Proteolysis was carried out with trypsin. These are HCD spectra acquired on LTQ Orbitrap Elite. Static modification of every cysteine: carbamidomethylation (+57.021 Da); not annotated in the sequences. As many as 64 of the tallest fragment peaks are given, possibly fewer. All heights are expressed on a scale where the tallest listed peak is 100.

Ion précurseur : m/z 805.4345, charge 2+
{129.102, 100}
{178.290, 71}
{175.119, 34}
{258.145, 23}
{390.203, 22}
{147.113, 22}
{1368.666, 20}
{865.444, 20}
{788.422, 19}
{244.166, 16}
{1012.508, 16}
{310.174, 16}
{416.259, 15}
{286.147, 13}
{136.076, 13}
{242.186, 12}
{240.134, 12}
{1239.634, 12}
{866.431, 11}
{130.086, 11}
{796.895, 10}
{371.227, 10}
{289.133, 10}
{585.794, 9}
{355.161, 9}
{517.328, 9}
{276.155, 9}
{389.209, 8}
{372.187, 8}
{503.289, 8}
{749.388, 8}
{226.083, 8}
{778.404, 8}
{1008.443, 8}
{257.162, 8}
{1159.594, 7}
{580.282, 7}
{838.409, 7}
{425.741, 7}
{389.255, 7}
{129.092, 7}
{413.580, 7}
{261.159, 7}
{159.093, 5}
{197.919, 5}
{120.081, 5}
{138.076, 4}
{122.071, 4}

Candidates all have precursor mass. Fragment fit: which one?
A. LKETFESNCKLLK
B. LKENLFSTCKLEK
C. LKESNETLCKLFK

B. b and y ions that find a matching peak: 5 for A, 10 for B and 5 for C.

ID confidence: near certain, 99%
Annotation:
| m/z | ion |
|---|---|
| 120.081 | imm(F) |
| 129.102 | y1-H2O |
| 130.086 | y1-NH3 |
| 147.113 | y1 |
| 242.186 | b2 |
| 258.145 | y2-H2O |
| 276.155 | y2 |
| 371.227 | b3 |
| 372.187 | KEN internal |
| 517.328 | y4 |
| 778.404 | y6 |
| 865.444 | y7 |
| 1012.508 | y8 |
| 1239.634 | y10 |
| 1368.666 | y11 |